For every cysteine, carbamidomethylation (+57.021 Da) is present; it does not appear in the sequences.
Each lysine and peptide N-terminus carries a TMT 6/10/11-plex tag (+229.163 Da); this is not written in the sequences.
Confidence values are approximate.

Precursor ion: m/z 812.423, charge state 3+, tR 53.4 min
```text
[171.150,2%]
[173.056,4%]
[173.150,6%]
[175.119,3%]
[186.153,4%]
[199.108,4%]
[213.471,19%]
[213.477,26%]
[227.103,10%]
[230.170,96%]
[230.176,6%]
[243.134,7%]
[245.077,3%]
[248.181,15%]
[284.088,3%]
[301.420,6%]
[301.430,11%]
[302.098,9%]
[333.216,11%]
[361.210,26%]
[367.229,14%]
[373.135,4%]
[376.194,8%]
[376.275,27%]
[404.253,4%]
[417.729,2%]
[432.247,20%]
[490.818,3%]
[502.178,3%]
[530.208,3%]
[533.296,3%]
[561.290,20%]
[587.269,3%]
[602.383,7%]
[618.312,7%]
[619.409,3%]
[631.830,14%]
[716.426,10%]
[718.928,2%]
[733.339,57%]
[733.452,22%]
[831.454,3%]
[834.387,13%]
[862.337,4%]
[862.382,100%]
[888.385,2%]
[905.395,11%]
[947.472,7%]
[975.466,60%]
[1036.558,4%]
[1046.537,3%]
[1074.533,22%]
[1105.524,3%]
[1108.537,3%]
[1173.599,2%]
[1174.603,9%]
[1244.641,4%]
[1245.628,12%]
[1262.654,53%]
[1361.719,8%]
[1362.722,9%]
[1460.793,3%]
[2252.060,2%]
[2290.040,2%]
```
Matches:
1) MAEGDELVVPETSDNSRK [99%]
Modifications: only the fixed ones
Molecular formula: C96[13C]8H173N25[15N]2O37S
Calculated monoisotopic mass: 2434.2415 Da
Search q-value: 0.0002
Protein match: Serine/threonine-protein kinase MRCK alpha (Cdc42bpa, Q3UU96)
Position in protein: 1502-1519
Neutral mass: 2434.247 Da
Residues the ladder does not order: P10-E11, T12-D14, S16-R17
Fragment annotation: 862.382 = b6 | 230.170 = cleaved tag | 975.466 = b7 | 733.339 = b5 | 1262.654 = y9 | 376.275 = y1 | 361.210 = b1 | 733.452 = y4 | 1074.533 = b8 | 432.247 = b2 | 561.290 = b3 | 631.830 = y9^2+ | 367.229 = y4^2+ | 834.387 = a6 | 1245.628 = y9-17 | 333.216 = a1 | 716.426 = y4-17 | 227.103 = int PE | 1362.722 = y10 isotope | 302.098 = int EGD | 1361.719 = y10 | 602.383 = y3-17 | 243.134 = int EL | 947.472 = a7 | 618.312 = b4 | 373.135 = int AEGD | 1036.558 = y7 | 404.253 = a2 | 199.108 = int PE-28 | 173.056 = int GD | 1244.641 = y9-18 | 245.077 = int DE | 1046.537 = a8 | 533.296 = a3 | 831.454 = y5-17 | 619.409 = y3 | 284.088 = int EGD-18 | 1460.793 = y11 | 530.208 = int PETSD | 1173.599 = b9

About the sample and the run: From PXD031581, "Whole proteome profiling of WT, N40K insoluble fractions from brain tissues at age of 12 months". Origin (species): Mus musculus. Sample conditions: run type: fraction series; material: hippocampus; time: 12 months of age; extract: RIPA-insoluble fraction (8 M urea, 2% SDS); tmt mix: wild type and N40K transgenic; fraction: 25. The digest was prepared with trypsin. MS instrument: Q Exactive HF | fragmentation: HCD.